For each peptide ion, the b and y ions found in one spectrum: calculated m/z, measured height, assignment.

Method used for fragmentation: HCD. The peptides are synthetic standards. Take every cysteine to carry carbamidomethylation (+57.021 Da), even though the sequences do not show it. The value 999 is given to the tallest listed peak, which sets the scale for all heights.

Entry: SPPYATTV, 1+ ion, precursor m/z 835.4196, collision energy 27
185.0921 (334) = b2,
219.1339 (18) = y2,
282.1448 (219) = b3,
320.1816 (8) = y3,
391.2187 (16) = y4,
445.2082 (382) = b4,
516.2453 (999) = b5,
617.2930 (497) = b6,
651.3348 (355) = y6,
718.3406 (276) = b7,
748.3876 (446) = y7

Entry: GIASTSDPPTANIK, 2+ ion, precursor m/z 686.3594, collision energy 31
147.1128 (50) = y1,
171.1128 (231) = b2,
242.1499 (133) = b3,
260.1969 (17) = y2,
329.1819 (58) = b4,
370.7187 (58) = y7 2+,
374.2398 (33) = y3,
445.2769 (17) = y4,
643.3774 (59) = y6,
740.4301 (999) = y7,
855.4570 (94) = y8,
942.4891 (176) = y9,
1043.5367 (82) = y10,
1130.5688 (104) = y11,
1201.6060 (36) = y12

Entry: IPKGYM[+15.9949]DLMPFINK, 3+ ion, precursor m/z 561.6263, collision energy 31
147.1128 (223) = y1,
211.1441 (73) = b2,
261.1557 (224) = y2,
261.1577 (224) = y4 2+,
309.6841 (350) = y5 2+,
353.6833 (23) = b6 2+,
374.2398 (105) = y3,
375.2044 (22) = y6 2+,
411.1967 (219) = b7 2+,
467.7388 (94) = b8 2+,
489.2599 (25) = y8 2+,
521.3082 (124) = y4,
559.3239 (26) = b5,
618.3610 (999) = y5,
706.3593 (24) = b6,
749.4014 (256) = y6,
785.3939 (268) = y13 2+,
821.3862 (285) = b7,
934.4703 (144) = b8,
1065.5107 (36) = b9,
1309.6320 (26) = b11

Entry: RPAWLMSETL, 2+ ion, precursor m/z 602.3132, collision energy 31
132.1019 (353) = y1,
233.1496 (719) = y2,
378.2047 (149) = b6 2+,
511.2776 (168) = b4,
624.3616 (456) = b5,
755.4021 (612) = b6,
842.4341 (281) = b7,
971.4767 (999) = b8,
1072.5244 (170) = b9

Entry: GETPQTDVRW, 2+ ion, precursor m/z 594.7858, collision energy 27
187.0713 (162) = b2,
205.0972 (12) = y1,
288.1190 (106) = b3,
361.1983 (51) = y2,
402.7036 (14) = y6 2+,
451.2299 (999) = y7 2+,
460.2667 (130) = y3,
492.7409 (191) = b9 2+,
501.7538 (322) = y8 2+,
513.2303 (6) = b5,
575.2936 (46) = y4,
614.2780 (5) = b6,
676.3413 (129) = y5,
729.3050 (5) = b7,
804.3999 (78) = y6,
828.3734 (6) = b8,
901.4526 (422) = y7,
984.4745 (17) = b9,
1002.5003 (51) = y8

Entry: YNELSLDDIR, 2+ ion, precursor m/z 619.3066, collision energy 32
175.1190 (90) = y1,
278.1135 (501) = b2,
288.2030 (723) = y2,
359.6901 (3) = y6 2+,
403.2299 (128) = y3,
407.1561 (313) = b3,
518.2569 (139) = y4,
520.2402 (23) = b4,
607.2722 (8) = b5,
631.3409 (210) = y5,
718.3730 (999) = y6,
831.4570 (494) = y7,
960.4996 (436) = y8,
1074.5426 (140) = y9